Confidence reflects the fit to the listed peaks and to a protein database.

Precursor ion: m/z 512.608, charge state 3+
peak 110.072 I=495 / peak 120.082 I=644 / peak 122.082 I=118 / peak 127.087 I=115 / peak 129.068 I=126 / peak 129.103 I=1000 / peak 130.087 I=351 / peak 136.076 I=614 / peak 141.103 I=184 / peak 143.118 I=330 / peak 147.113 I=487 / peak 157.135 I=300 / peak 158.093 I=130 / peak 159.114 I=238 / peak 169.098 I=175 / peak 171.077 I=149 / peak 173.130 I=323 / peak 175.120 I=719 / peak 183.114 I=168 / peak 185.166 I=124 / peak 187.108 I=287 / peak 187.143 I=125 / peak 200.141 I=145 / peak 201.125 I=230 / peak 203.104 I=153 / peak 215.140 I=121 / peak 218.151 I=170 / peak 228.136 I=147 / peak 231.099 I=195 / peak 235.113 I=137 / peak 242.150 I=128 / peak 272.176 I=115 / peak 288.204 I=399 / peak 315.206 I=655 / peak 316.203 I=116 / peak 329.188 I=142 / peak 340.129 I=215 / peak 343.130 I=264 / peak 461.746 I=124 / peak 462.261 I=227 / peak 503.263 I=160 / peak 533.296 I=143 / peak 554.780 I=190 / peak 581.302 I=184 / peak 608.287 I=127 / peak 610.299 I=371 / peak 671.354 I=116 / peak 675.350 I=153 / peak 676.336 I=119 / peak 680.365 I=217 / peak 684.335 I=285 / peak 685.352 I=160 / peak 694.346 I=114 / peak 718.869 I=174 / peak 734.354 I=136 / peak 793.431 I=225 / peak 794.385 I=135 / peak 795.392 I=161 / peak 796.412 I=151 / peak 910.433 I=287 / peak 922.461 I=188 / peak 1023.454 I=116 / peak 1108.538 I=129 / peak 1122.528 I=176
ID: QVTVELTVEGS[+27.9949]FAK
Match confidence: 10%
Alternative assignments: QVT[+27.9949]VELTVEGSFAK (confidence 10%); QVTVELT[+27.9949]VEGSFAK (confidence 10%); [+27.9949]-QVTVELTVEGSFAK (confidence 5%)
Neutral mass: 1534.802 Da
Interpreted peaks for the first candidate: 129.10: y1-H2O+, 120.08: immonium F, 147.11: y1+, 130.09: y1-NH3+, 201.13: y2-NH3+, 554.78: y10++, 218.15: y2+, 183.11: y3++, 228.14: b2+, 200.14: a2+, 329.19: b3+, 1108.54: y10+

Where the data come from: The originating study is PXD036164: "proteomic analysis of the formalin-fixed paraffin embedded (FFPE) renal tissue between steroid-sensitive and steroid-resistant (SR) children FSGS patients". In terms of species, the sample is from Homo sapiens. Sample details: material: kidney biopsy, formalin-fixed paraffin-embedded; clinical group: focal segmental glomerulosclerosis (children). Peptides were generated by digestion with trypsin. Spectra were acquired by HCD fragmentation; the instrument was Q Exactive HF.